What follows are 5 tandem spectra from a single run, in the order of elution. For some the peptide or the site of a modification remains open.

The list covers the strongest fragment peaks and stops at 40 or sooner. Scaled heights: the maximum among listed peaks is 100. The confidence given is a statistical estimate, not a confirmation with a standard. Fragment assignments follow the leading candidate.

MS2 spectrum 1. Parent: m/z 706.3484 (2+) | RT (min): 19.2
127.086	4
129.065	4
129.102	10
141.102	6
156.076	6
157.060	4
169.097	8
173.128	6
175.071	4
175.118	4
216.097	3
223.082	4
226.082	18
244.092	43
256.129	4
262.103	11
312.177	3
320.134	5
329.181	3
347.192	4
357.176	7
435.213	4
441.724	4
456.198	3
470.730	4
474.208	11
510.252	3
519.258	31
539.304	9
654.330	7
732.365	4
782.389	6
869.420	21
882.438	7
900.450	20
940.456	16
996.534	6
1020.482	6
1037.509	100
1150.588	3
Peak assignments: y_9 1037.51, b_3-H2O 244.09, y_9²⁺ 519.26, y_7 869.42, y_8 940.46, b_3 262.10, y_4 539.30, internal PA 169.10, b_4-H2O 357.18, y_5 654.33, internal PA-CO 141.10, y_6 782.39, y_1 156.08, y_9-NH3 1020.48, b_2 175.07, b_2-H2O 157.06, y_7²⁺ 435.21, internal PAS 256.13, y_8²⁺ 470.73, internal SQ 216.10, y_2 312.18, y_10 1150.59, y_9-H2O²⁺ 510.25
Suggested sequence: SSSLPASQN(deam)NLRH
Confidence: 0.95
Monoisotopic mass: 1410.6852 Da | Explained intensity: 73% | Organism: Homo sapiens

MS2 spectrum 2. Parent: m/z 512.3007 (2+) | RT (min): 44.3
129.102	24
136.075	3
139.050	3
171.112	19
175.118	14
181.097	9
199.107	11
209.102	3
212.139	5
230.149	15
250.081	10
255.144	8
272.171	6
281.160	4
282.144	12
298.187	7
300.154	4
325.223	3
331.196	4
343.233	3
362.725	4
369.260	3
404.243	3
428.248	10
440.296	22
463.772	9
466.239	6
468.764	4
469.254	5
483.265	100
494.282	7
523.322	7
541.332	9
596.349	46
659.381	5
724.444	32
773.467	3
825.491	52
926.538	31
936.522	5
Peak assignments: y_4 483.27, y_7 825.49, y_5 596.35, y_6 724.44, y_8 926.54, a_2 171.11, internal TK 230.15, y_1 175.12, b_3-H2O 282.14, b_2 199.11, b_4 428.25, b_2-H2O 181.10, y_8²⁺ 463.77, b_5 541.33, y_2-NH3 255.14, b_5-H2O 523.32, y_2 272.17, y_4-NH3 466.24, internal TK-H2O 212.14, y_6²⁺ 362.73, internal TTK 331.20, b_3 300.15, internal TKI 343.23, y_7-H2O²⁺ 404.24, internal TKI-H2O 325.22
Suggested sequence: PTTKIPNPR
Confidence: 0.99
Monoisotopic mass: 1022.5873 Da | Explained intensity: 80% | Organism: Homo sapiens

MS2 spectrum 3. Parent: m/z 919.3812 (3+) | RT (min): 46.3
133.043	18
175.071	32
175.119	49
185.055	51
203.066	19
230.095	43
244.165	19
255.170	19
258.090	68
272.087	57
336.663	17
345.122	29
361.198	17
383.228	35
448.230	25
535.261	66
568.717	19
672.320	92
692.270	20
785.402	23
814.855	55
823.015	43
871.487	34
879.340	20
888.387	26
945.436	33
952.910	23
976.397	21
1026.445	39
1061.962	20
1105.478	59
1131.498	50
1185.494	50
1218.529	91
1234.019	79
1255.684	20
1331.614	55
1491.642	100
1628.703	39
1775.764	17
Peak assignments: y_12 1491.64, y_5 672.32, y_10 1218.53, y_20²⁺ 1234.02, internal PC(cam) 258.09, y_4 535.26, y_18²⁺ 1105.48, b_3-H2O 272.09, y_11 1331.61, y_13²⁺ 814.86, b_2-H2O 185.06, y_19²⁺ 1185.49, y_9 1131.50, y_1 175.12, y_20³⁺ 823.02, internal PC(cam)-CO 230.10, y_16²⁺ 1026.45, y_13 1628.70, y_7 945.44, a_2 175.07, internal SPC(cam) 345.12, y_14²⁺ 888.39, y_3 448.23, y_6 785.40, y_15²⁺ 952.91, y_17²⁺ 1061.96, internal PC(cam)SAFE 692.27, b_2 203.07, Imm-C(cam) 133.04, y_14 1775.76, y_5²⁺ 336.66, y_2 361.20
Suggested sequence: DSSPC(cam)SAFEFHC(cam)LSGEC(cam)IHSSWR
Confidence: 0.99
Monoisotopic mass: 2755.1214 Da | Explained intensity: 88% | Organism: Homo sapiens

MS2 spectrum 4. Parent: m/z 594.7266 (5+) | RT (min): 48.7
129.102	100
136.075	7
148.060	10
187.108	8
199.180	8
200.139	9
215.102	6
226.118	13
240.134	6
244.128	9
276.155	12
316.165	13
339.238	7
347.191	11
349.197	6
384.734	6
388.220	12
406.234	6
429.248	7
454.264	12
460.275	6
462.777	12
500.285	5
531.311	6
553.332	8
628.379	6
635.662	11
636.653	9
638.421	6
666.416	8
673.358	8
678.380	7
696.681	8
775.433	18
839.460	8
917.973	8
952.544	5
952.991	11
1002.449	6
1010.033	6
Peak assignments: y_7 775.43, internal PFA 316.17, internal PLKD 454.26, y_2 276.16, y_7²⁺ 388.22, y_17³⁺ 635.66, y_3 347.19, y_17²⁺ 952.99, y_1 148.06, y_18³⁺ 673.36, internal PLKDVI 666.42, b_7 839.46, internal PLKDV 553.33, internal KPL 339.24, internal PFAI 429.25, y_6 678.38, y_4 460.28, y_5 531.31, internal PFAIAK 628.38, b_4-H2O²⁺ 240.13, b_8 952.54, internal PFAIA 500.29
Suggested sequence: (carb)-DKPLKDVIIADC(cam)GKIEVEKPFAIAKE
Confidence: 0.80
Other contenders: DKPLK(carb)DVIIADC(cam)GKIEVEKPFAIAKE (0.10)
Too few site-determining ions to place the modification firmly.
Organism: Homo sapiens

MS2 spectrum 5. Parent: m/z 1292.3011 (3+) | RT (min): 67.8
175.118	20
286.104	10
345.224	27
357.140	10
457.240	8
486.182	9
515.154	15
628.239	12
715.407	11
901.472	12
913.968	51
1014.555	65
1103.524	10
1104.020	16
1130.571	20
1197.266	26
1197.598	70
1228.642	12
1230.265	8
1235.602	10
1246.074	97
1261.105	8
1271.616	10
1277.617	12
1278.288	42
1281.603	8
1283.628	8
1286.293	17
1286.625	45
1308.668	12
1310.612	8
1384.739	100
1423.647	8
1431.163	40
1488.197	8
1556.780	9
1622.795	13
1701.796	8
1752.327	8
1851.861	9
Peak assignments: y_13 1384.74, b_21²⁺ 1246.07, y_32³⁺ 13C 1197.60, y_9 1014.56, y_17²⁺ 913.97, precursor-NH3³⁺ 1286.63, b_25²⁺ 1431.16, y_3 345.22, y_32³⁺ 1197.27, y_1 175.12, precursor-H2O³⁺ 1286.29, y_11 1228.64, y_8 901.47, y_6 715.41, y_33³⁺ 1235.60, b_2 286.10, b_3 357.14, b_4 486.18, y_15 1556.78, y_4-NH3 457.24
Suggested sequence: (ac)-QDAEQPTRYETLFQALDRNGDGVVDIGELQEGLR
Confidence: 0.90
Monoisotopic mass: 3873.8769 Da | Explained intensity: 73% | Organism: Homo sapiens

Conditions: Source species: Homo sapiens. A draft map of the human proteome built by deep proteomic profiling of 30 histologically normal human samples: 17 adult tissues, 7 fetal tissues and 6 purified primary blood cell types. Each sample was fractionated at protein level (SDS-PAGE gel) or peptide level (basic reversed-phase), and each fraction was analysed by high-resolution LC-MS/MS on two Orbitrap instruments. The sample: clinical group: histologically normal; time: fetal; material: testis; extract: basic reversed-phase peptide fractionation; method: basic reversed-phase fractionation, LTQ Orbitrap Elite; fraction: 10. Fragmentation type: HCD.